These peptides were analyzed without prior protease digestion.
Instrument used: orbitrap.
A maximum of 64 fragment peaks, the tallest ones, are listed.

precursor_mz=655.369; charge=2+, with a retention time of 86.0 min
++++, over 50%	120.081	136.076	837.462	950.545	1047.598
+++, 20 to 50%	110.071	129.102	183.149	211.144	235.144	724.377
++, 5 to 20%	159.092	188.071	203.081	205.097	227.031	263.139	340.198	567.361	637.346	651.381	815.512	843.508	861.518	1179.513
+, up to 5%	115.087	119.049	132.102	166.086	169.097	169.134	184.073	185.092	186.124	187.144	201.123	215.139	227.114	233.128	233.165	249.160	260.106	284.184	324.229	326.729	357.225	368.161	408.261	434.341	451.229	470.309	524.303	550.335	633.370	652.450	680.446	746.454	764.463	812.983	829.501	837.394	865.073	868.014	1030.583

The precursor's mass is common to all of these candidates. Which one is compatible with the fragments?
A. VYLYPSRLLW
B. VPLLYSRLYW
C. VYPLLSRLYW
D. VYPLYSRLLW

C, VYPLLSRLYW.

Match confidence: near certain
What each peak is: immonium Y 136.08, immonium W 159.09, PL-CO internal 183.15, LS internal 201.12, y1 205.10, PL internal 211.14, a2 235.14, b2 263.14, PLL internal 324.23, LSR internal 357.23, y2 368.16, LLSR internal 470.31, y8++ 524.30, PLLSR internal 567.36, y4 637.35, PLLSRL internal 680.45, y5 724.38, b7 829.50, y6 837.46, y7 950.55, y8 1047.60